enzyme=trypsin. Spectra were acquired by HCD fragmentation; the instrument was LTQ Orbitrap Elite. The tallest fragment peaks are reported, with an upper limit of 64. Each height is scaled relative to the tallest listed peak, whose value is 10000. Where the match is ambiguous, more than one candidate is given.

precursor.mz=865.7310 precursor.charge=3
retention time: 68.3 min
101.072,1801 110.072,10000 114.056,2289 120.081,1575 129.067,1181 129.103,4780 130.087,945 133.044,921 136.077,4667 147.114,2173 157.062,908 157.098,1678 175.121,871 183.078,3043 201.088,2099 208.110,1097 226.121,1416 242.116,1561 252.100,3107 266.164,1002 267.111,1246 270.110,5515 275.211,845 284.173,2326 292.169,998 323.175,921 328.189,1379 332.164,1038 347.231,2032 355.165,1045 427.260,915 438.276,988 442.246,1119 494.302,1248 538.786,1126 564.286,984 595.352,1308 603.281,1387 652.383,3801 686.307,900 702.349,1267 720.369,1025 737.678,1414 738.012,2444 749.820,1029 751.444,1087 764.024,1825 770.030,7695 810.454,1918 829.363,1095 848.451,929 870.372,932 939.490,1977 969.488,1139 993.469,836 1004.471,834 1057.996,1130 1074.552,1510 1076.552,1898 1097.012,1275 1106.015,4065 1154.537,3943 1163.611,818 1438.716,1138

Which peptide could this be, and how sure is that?
  [Acetyl]-ASSPPGAC[Carbamidomethyl]C[Carbamidomethyl]VQTNFHEGTPLGTHK - 99%

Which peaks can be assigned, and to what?
147.114 is y1 | 284.173 is y2 | 442.246 is y4 | 652.383 is y6 | 810.454 is y8 | 939.490 is y9 | 1076.552 is y10 | 538.786 is y10++ | 1438.716 is y13 | 993.469 is y17++ | 1106.015 is y20++ | 1154.537 is y21++ | 770.030 is y21+++ | 114.056 is b1 | 201.088 is b2 | 129.103 is y1-H2O | 130.087 is y1-NH3 | 266.164 is y2-H2O | 1097.012 is y20-H2O++ | 183.078 is b2-H2O | 270.110 is b3-H2O | 129.067 is internal GA | 226.121 is internal PGA | 267.111 is internal HE | 323.175 is internal PPGA | 101.072 is imm. Q | 110.072 is imm. H | 120.081 is imm. F | 133.044 is imm. C(cam)